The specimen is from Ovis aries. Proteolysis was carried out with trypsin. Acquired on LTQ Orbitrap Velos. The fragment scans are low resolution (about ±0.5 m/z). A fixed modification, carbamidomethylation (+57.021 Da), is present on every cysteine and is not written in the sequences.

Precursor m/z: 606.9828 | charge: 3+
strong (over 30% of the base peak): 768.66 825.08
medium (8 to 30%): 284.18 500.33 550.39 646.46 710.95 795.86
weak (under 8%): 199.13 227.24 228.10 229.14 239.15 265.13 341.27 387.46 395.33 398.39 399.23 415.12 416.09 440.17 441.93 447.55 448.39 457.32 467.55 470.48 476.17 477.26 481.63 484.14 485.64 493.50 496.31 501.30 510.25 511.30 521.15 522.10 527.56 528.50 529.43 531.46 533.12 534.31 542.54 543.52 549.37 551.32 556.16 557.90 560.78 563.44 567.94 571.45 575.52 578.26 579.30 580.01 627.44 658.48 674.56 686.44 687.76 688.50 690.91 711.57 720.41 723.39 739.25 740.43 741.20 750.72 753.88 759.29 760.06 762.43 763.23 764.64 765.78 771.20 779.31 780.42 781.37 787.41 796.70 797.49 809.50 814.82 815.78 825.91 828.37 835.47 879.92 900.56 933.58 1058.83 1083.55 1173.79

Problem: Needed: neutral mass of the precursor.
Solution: Multiplying (m/z − 1.00728) by 3 gives a neutral mass of 1817.927 Da.

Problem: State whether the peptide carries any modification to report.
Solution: No, none to report.

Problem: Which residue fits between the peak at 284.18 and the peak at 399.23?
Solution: The gap comes to 115.05. The residue that fits is aspartate (D), residue mass 115.03.

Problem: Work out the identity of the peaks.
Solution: 688.50 y6; 835.47 y7; 646.46 y11²⁺; 710.95 y12²⁺; 768.66 y13²⁺; 825.08 y14²⁺; 550.39 y14³⁺; 284.18 b3; 399.23 b4; 627.44 b6; 500.33 a5

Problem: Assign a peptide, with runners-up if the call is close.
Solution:
#1 GLIDEVNQDFTGRINK, 99%

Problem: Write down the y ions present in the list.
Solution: y6, y7, y11, y12, y13 and y14.

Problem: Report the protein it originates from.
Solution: Fibrinogen alpha chain (JEQ12_007053, A0A835ZZ97), residues 101 to 116 (shared; other genes: 1).

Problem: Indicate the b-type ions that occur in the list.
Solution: b3, b4 and b6.